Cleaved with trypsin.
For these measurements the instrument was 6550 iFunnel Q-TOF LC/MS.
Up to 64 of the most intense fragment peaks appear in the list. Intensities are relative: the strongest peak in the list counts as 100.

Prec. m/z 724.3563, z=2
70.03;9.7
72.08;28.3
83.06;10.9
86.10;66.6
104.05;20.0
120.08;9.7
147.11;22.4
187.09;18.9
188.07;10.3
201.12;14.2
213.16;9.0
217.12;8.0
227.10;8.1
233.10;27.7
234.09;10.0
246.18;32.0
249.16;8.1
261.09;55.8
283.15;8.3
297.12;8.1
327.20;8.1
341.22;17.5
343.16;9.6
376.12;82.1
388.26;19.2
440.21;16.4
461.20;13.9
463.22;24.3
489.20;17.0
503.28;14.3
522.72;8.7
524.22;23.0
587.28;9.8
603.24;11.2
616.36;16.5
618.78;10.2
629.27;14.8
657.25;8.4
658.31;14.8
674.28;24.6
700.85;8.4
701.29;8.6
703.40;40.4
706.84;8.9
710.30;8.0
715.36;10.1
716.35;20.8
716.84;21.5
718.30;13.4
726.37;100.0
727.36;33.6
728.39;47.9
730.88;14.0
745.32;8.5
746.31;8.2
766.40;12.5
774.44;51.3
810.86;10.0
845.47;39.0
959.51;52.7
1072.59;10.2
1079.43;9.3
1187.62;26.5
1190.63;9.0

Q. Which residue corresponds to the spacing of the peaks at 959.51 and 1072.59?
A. The interval measures 113.08 and matches leucine or isoleucine (L/I), residue mass 113.08.

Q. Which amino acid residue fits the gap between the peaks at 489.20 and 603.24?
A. The step is 114.04; asparagine (N) has residue mass 114.04 and matches it.

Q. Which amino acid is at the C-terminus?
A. Lysine (K)

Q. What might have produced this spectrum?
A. MEDLNAASLDAAVK (very high)

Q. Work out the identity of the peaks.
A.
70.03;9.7 [unknown]
72.08;28.3 [immonium V]
83.06;10.9 [unknown]
86.10;66.6 [immonium L/I]
104.05;20.0 [immonium M]
120.08;9.7 [unknown]
147.11;22.4 [y1]
187.09;18.9 [unknown]
188.07;10.3 [unknown]
201.12;14.2 [int. SL]
213.16;9.0 [unknown]
217.12;8.0 [unknown]
227.10;8.1 [unknown]
233.10;27.7 [a2]
234.09;10.0 [unknown]
246.18;32.0 [y2]
249.16;8.1 [unknown]
261.09;55.8 [b2]
283.15;8.3 [unknown]
297.12;8.1 [unknown]
327.20;8.1 [unknown]
341.22;17.5 [unknown]
343.16;9.6 [int. DLN]
376.12;82.1 [b3]
388.26;19.2 [y4]
440.21;16.4 [unknown]
461.20;13.9 [a4]
463.22;24.3 [unknown]
489.20;17.0 [b4]
503.28;14.3 [y5]
522.72;8.7 [unknown]
524.22;23.0 [unknown]
587.28;9.8 [unknown]
603.24;11.2 [b5]
616.36;16.5 [y6]
618.78;10.2 [unknown]
629.27;14.8 [unknown]
657.25;8.4 [b6-NH3]
658.31;14.8 [unknown]
674.28;24.6 [b6]
700.85;8.4 [unknown]
701.29;8.6 [unknown]
703.40;40.4 [y7]
706.84;8.9 [unknown]
710.30;8.0 [unknown]
715.36;10.1 [prec-H2O 2+]
716.35;20.8 [unknown]
716.84;21.5 [unknown]
718.30;13.4 [unknown]
726.37;100.0 [unknown]
727.36;33.6 [unknown]
728.39;47.9 [unknown]
730.88;14.0 [unknown]
745.32;8.5 [b7]
746.31;8.2 [unknown]
766.40;12.5 [unknown]
774.44;51.3 [y8]
810.86;10.0 [unknown]
845.47;39.0 [y9]
959.51;52.7 [y10]
1072.59;10.2 [y11]
1079.43;9.3 [unknown]
1187.62;26.5 [y12]
1190.63;9.0 [unknown]

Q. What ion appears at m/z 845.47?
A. m/z 845.47 is due to y9, that is, the last 9 residues (AASLDAAVK), charge 1+.

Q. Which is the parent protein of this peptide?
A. Large ribosomal subunit protein uL11 (rplK, G4STN2), residues 114 to 127.

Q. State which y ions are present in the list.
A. y1, y2, y4, y5, y6, y7, y8, y9, y10, y11 and y12.

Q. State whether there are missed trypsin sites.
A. No.